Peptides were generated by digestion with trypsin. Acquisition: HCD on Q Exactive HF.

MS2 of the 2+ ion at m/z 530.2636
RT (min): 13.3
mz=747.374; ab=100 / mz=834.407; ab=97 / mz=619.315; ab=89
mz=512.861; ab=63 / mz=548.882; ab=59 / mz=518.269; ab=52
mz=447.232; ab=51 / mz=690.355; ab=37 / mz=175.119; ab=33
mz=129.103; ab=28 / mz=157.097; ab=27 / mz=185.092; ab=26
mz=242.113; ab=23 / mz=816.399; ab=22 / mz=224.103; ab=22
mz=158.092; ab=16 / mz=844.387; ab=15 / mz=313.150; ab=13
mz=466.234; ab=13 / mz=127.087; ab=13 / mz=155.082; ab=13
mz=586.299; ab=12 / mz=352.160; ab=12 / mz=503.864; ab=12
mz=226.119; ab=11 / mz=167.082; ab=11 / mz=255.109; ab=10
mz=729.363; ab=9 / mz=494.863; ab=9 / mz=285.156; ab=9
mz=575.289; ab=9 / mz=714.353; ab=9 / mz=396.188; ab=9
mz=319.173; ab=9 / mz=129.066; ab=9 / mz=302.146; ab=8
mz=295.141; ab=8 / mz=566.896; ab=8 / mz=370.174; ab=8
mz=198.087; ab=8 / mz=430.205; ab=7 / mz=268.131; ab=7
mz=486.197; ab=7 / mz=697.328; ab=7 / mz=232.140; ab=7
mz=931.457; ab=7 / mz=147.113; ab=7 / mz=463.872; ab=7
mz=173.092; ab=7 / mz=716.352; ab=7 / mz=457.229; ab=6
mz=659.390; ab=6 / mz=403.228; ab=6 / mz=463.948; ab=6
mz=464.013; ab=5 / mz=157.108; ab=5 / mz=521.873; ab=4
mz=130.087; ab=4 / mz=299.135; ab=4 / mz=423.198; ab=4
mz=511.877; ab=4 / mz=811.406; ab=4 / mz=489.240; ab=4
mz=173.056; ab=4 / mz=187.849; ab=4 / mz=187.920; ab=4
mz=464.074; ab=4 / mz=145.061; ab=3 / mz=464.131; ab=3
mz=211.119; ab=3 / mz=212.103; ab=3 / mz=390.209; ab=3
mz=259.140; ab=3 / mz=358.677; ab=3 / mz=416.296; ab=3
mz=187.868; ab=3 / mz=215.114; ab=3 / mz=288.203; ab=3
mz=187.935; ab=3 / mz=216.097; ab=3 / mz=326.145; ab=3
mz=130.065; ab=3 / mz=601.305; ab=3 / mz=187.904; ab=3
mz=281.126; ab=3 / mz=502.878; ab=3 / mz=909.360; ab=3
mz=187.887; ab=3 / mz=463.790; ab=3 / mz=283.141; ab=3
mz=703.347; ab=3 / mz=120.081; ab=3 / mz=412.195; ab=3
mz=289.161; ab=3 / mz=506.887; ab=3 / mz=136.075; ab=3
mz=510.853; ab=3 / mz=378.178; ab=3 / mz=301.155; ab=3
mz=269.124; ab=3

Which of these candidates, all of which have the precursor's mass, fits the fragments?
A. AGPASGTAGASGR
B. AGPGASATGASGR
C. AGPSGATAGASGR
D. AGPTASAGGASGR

Answer: C
How many b and y ions does each candidate match? 12 for A, 12 for B, 16 for C and 11 for D.

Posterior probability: 99%
Explained peaks:
175.119  y1
232.140  y2
319.173  y3
390.209  y4
447.232  y5
518.269  y6
619.315  y7
690.355  y8
747.374  y9
834.407  y10
931.457  y11
466.234  y11^2
129.066  b2
226.119  b3
313.150  b4
370.174  b5
157.108  y1-18
158.092  y1-17
215.114  y2-17
302.146  y3-17
430.205  y5-17
601.305  y7-18
301.155  y7-18^2
729.363  y9-18
816.399  y10-18
457.229  y11-18^2
295.141  b4-18
352.160  b5-18
423.198  b6-18
285.156  a4
127.087  int. GP-28
145.061  int. SG
155.082  int. GP
157.097  int. PS-28
167.082  int. PS-18
173.092  int. AT
185.092  int. PS
198.087  int. SGA-18
216.097  int. SGA
224.103  int. GPS-18
242.113  int. GPS
299.135  int. GPSG